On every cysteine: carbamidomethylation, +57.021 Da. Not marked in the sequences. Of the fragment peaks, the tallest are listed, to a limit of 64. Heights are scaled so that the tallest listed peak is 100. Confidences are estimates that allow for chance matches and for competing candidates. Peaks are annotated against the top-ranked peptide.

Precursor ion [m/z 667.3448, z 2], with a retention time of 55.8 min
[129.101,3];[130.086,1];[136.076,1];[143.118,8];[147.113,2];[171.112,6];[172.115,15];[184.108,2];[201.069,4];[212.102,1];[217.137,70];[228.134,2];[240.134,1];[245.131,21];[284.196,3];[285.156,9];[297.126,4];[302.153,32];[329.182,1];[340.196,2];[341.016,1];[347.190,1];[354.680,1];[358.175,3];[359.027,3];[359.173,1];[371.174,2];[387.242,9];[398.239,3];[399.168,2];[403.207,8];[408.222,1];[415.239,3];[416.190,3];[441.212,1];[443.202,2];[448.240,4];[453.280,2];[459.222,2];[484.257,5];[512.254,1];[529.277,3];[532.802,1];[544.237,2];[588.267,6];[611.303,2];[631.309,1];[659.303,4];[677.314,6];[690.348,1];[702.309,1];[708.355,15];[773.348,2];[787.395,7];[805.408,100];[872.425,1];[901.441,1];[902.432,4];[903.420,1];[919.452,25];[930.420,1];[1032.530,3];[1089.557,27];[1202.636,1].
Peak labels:
147.113 y1
347.190 y3
448.240 y4
611.303 y5
708.355 y6
354.680 y6^2+
805.408 y7
403.207 y7^2+
919.452 y8
1032.530 y9
1089.557 y10
1202.636 y11
245.131 b2
302.153 b3
415.239 b4
529.277 b5
129.101 y1-H2O
130.086 y1-NH3
329.182 y3-H2O
690.348 y6-H2O
787.395 y7-H2O
901.441 y8-H2O
902.432 y8-NH3
512.254 b5-NH3
217.137 a2
387.242 a4
143.118 int IG-CO
171.112 int IG
184.108 int NP-CO
212.102 int NP
228.134 int LN
284.196 int IGL
285.156 int GLN
358.175 int PPY
398.239 int IGLN
459.222 int PPYT
588.267 int PPYTE
659.303 int PPYTEA
136.076 imm. Y
Candidates, best first:
  MIGLNPPYTEAK (near certain)
Mods: none; Elemental formula: C60H96N14O18S; Theoretical neutral mass: 1332.6748 Da; Precursor error: +0.2 ppm; Share of listed intensity explained: 86%; Source protein: EGF-like domain-containing protein (LOC127374539, A0A8C4H5Z3); Species: Dicentrarchus labrax; Residues the ladder does not order: E10-A11

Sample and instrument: The biological source of the sample is Dicentrarchus labrax. The sample: material: blood serum. Digest: trypsin. Acquisition was done on Orbitrap Exploris 480.